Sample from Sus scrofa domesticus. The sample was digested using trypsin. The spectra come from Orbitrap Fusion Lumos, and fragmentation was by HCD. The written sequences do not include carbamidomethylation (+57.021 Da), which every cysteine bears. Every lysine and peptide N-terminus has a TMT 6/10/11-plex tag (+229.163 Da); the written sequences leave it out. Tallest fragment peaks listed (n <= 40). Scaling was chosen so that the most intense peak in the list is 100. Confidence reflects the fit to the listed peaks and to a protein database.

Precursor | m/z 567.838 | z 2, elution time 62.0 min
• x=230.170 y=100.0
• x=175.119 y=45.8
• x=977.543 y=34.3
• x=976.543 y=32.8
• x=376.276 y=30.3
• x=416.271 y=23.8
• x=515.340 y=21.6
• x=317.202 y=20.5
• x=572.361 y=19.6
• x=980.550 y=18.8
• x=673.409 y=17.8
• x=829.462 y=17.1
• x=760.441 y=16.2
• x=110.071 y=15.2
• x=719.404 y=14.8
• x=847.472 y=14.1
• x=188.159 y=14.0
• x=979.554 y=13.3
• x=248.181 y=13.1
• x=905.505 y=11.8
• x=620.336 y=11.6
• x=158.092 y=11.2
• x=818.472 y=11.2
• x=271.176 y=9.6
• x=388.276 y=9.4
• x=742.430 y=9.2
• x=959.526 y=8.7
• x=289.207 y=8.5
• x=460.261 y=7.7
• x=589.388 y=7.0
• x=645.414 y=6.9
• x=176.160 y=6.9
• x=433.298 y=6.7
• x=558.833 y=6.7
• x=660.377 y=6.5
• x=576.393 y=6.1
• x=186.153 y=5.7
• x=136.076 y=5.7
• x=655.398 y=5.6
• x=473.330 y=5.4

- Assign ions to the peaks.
  175.12: y1 +R; 620.34: y6; 719.40: y7 +V; 818.47: y8 +V; 317.20: b1 +S; 416.27: b2 +V; 515.34: b3 +V; 572.36: b4 +G; 673.41: b5 +T; 760.44: b6 +S; 847.47: b7 +S; 158.09: y1-17; 271.18: y2-17; 655.40: b5-18; 742.43: b6-18; 829.46: b7-18; 289.21: a1; 388.28: a2; 645.41: a5; 558.83: precursor-18(2+); 230.17: intact tag

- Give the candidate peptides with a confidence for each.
  1. SVVGTSSLR, 99%

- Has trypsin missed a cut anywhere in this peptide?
  No missed cleavages.

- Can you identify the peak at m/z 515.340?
  mz=515.340; ion=b3; description=the first 3 residues (SVV), charge 1+

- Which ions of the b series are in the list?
  b1, b2, b3, b4, b5, b6 and b7.